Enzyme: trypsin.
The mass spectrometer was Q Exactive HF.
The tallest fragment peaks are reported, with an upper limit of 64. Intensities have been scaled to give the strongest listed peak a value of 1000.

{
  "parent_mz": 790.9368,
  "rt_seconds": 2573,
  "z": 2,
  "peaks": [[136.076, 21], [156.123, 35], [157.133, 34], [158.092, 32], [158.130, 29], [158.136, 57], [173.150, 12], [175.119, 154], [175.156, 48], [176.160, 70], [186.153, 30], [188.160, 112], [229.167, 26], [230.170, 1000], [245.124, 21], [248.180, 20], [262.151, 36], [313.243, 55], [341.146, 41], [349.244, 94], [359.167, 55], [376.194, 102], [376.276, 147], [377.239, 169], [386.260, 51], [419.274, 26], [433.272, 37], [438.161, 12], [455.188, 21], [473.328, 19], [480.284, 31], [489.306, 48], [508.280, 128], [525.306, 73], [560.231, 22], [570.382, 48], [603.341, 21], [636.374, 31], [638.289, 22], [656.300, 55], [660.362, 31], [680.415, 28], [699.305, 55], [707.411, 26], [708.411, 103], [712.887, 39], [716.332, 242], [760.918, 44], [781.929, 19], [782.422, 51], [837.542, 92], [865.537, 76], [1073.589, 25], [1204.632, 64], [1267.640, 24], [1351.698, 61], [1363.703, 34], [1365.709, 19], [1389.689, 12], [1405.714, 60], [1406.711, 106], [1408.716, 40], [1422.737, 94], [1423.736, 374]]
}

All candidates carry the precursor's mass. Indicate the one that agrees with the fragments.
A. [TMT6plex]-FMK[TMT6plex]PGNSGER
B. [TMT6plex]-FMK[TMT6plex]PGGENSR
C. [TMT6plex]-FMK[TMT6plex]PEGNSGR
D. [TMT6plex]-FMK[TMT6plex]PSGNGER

Candidate B. b and y ions matched: 7 for A, 11 for B, 7 for C and 8 for D.

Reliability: 99%
Peak identities: {"y1": 175.119, "y2": 262.151, "y3": 376.194, "y7": 716.332, "y8": 1073.589, "y9": 1204.632, "b1": 377.239, "b2": 508.280, "b3": 865.537, "b7(2+)": 603.341, "b8(2+)": 660.362, "y1-17": 158.092, "y2-17": 245.124, "y3-17": 359.167, "y7-17": 699.305, "a1": 349.244, "a2": 480.284, "a3": 837.542, "precursor-18(2+)": 781.929, "precursor-17(2+)": 782.422, "int PGGE": 341.146, "int PGGEN": 455.188, "intact tag": 230.170}